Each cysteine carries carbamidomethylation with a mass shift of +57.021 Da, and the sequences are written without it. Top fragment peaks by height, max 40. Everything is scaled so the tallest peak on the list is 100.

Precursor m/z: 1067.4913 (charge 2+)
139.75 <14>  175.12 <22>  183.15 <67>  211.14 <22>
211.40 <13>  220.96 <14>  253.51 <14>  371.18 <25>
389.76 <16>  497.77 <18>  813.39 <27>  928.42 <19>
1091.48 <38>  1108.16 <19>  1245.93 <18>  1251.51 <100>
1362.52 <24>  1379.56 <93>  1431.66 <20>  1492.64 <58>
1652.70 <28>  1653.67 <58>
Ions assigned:
- y9, 1251.51
- y10, 1379.56
- int. LP-CO, 183.15
- y11, 1492.64
- y8, 1091.48
- y12, 1652.70
- y6, 813.39
- int. PIC, 371.18
- y10-NH3, 1362.52
- int. LP, 211.14
- y1, 175.12
- b12-H2O, 1431.66
- y7, 928.42
Peptide candidates:
1. TGLPICLQCYDQFYAER, 0.99
Monoisotopic mass: 2132.9659 Da
Bond coverage: 8 of 16
Order taken from the database: T1-I5, Q12-E16

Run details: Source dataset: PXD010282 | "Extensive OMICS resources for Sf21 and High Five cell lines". The study's record names Spodoptera frugiperda and Trichoplusia ni. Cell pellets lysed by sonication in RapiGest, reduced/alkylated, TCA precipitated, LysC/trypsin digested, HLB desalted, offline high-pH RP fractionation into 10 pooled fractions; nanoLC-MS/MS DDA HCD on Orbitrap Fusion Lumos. The sample: strain: High Five; material: cells; extract: tryptic peptides, high pH reversed-phase prefractionated; method: MaxQuant Andromeda peak list, HCD FTMS. Proteolytic enzyme: trypsin. Multiply charged fragments may be listed at their singly charged m/z, since the data were charge-deconvoluted.